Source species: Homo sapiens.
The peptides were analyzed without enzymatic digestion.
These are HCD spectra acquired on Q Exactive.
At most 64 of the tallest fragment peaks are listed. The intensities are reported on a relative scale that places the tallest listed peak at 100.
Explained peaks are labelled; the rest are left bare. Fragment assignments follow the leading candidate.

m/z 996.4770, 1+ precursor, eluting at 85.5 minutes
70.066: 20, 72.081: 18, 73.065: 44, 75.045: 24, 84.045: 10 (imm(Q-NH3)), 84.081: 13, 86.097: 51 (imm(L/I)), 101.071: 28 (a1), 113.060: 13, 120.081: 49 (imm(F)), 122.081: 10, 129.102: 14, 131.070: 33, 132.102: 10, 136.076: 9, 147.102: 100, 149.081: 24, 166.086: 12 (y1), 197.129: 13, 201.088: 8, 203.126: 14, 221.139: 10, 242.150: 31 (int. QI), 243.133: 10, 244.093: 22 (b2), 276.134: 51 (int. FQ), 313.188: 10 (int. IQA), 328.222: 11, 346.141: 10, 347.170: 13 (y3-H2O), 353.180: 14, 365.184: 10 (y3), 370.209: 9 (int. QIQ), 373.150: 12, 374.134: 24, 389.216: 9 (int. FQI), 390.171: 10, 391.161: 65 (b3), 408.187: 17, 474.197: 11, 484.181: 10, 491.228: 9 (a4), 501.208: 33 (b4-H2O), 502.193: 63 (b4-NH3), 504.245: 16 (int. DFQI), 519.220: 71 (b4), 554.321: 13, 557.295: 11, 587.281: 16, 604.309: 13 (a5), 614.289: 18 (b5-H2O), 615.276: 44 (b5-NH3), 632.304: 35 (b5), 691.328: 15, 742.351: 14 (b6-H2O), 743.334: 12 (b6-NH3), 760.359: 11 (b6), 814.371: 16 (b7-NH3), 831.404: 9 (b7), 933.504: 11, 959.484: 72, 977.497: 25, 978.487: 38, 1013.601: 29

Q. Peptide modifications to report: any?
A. No, none to report.

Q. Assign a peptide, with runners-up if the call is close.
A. QDFQIQAF
Confidence: confident

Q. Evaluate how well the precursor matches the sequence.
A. The computed m/z is 996.4785; the error is therefore -1.5 ppm.

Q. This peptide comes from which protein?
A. V-type proton ATPase subunit S1 (ATP6AP1, Q15904), residues 398 to 405.

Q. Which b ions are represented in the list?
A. b2, b3, b4, b5, b6 and b7.

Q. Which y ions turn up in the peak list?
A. y1 and y3.